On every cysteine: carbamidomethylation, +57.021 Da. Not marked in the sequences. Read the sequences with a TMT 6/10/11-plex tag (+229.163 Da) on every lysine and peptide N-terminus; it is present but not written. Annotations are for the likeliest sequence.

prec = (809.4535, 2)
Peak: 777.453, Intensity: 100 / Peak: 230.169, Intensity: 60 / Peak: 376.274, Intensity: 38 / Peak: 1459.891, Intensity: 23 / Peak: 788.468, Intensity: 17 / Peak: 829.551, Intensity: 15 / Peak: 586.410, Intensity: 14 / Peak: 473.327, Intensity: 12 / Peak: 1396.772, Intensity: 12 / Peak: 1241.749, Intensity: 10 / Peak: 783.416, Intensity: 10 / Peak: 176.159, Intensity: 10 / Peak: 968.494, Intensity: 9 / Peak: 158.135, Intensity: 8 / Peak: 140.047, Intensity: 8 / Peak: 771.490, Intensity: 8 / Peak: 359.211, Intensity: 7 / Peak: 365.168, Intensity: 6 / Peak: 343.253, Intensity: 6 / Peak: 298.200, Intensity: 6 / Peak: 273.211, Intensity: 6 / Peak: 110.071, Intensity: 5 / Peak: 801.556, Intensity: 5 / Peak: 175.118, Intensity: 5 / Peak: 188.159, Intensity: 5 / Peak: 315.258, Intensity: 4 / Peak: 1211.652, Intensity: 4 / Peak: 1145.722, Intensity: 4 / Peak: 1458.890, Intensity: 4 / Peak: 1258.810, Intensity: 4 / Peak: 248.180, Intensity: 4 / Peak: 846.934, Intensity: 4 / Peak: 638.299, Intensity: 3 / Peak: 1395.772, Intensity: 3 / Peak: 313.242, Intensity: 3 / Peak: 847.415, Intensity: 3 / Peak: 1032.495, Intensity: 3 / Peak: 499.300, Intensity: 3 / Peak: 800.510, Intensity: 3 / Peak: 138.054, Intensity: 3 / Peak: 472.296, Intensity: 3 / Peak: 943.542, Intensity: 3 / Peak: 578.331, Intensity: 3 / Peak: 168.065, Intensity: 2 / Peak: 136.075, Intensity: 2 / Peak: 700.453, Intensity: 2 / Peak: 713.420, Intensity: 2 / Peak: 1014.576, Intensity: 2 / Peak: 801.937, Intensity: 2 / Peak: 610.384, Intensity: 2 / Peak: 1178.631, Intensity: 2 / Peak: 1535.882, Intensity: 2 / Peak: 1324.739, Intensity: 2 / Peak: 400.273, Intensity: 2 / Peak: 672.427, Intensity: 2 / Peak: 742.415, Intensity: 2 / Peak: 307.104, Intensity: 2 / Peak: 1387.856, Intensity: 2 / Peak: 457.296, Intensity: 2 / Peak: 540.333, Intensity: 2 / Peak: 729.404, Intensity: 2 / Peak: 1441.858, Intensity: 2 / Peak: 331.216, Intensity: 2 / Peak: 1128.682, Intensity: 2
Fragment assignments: 376.274 y1, 586.410 y3, 700.453 y4, 771.490 y5, 943.542 y7, 1014.576 y8, 343.253 b1, 400.273 b2, 457.296 b3, 847.415 b7, 1032.495 b9, 1211.652 y11-CH4SO, 540.333 b4-CH4SO, 783.416 b7-CH4SO, 968.494 b9-CH4SO, 1178.631 b11-CH4SO, 315.258 a1, 777.453 p-CH4SO++, 230.169 whole tag
Best match: LGGM(+15.99)AGDANPIK
Confidence: near certain, 99%
Mass error: -2.3 ppm | Matched intensity: 54% | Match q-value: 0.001 | Organism: Nematostella vectensis | Order not shown by the fragments: G6-D7, P10-I11

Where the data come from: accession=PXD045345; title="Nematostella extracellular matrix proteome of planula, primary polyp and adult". Taxonomy: Nematostella vectensis. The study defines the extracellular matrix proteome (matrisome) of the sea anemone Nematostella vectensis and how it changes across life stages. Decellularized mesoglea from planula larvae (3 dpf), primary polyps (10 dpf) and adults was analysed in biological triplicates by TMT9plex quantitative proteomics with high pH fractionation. Sample conditions: material: decellularized mesoglea (extracellular matrix). Digestion protease: trypsin. Acquired on Q Exactive.